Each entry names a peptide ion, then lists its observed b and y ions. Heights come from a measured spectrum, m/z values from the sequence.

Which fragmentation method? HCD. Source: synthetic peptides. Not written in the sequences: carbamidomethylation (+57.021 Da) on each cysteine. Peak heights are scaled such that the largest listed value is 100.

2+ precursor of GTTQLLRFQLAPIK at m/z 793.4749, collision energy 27
147.113 / 28.7 "y1"
159.076 / 1.0 "b2"
260.197 / 4.5 "y2"
357.250 / 100.0 "y3"
388.183 / 2.3 "b4"
428.287 / 22.3 "y4"
501.267 / 3.0 "b5"
523.293 / 8.5 "b9^2"
541.371 / 5.3 "y5"
579.835 / 8.0 "b10^2"
614.351 / 1.9 "b6"
615.354 / 10.3 "b11^2"
663.880 / 10.5 "b12^2"
669.429 / 2.4 "y6"
714.440 / 5.3 "y12^2"
720.422 / 2.5 "b13^2"
764.964 / 1.1 "y13^2"
770.452 / 6.0 "b7"
816.498 / 5.5 "y7"
917.520 / 3.4 "b8"
972.599 / 4.4 "y8"
1045.579 / 10.6 "b9"
1085.683 / 5.2 "y9"
1158.663 / 20.2 "b10"
1198.767 / 2.5 "y10"
1229.700 / 97.3 "b11"
1439.837 / 12.9 "b13"

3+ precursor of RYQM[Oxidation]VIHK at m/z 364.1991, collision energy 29
147.113 / 43.8 "y1"
224.619 / 28.6 "b3^2"
284.172 / 57.9 "y2"
298.136 / 10.5 "b4^2"
320.172 / 67.0 "b2"
397.256 / 29.6 "y3"
448.230 / 100.0 "b3"
496.324 / 10.6 "y4"
595.266 / 13.7 "b4"

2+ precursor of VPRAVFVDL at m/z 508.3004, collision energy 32
132.102 / 35.3 "y1"
197.128 / 1.0 "b2"
247.129 / 47.2 "y2"
262.171 / 1.4 "b5^2"
335.705 / 3.7 "b6^2"
346.197 / 1.2 "y3"
353.230 / 3.5 "b3"
385.240 / 1.0 "b7^2"
424.267 / 7.0 "b4"
442.753 / 2.0 "b8^2"
523.335 / 26.5 "b5"
670.404 / 100.0 "b6"
769.472 / 54.1 "b7"
819.472 / 2.1 "y7"
884.499 / 69.8 "b8"
916.525 / 7.7 "y8"

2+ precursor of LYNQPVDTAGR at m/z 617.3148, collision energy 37
175.119 / 6.4 "y1"
232.140 / 3.5 "y2"
277.155 / 17.1 "b2"
303.178 / 4.7 "y3"
358.190 / 4.1 "y7^2"
391.198 / 7.2 "b3"
404.225 / 37.1 "y4"
519.252 / 15.5 "y5"
519.256 / 15.5 "b4"
618.321 / 9.8 "y6"
715.373 / 100.0 "y7"
715.377 / 100.0 "b6"
843.432 / 6.5 "y8"
957.475 / 18.9 "y9"
1120.538 / 2.1 "y10"

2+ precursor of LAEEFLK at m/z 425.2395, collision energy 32
147.113 / 25.8 "y1"
185.128 / 29.6 "b2"
260.197 / 38.3 "y2"
314.171 / 2.6 "b3"
407.265 / 31.2 "y3"
443.214 / 4.1 "b4"
536.308 / 23.9 "y4"
590.282 / 5.0 "b5"
665.350 / 60.1 "y5"
736.388 / 100.0 "y6"

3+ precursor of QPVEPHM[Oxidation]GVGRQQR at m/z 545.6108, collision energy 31
175.119 / 4.1 "y1"
226.119 / 1.1 "b2"
325.187 / 1.1 "b3"
400.728 / 7.1 "y7^2"
474.246 / 7.7 "y8^2"
542.775 / 8.9 "y9^2"
551.282 / 1.5 "b5"
591.301 / 100.0 "y10^2"
655.823 / 16.9 "y11^2"
705.357 / 29.8 "y12^2"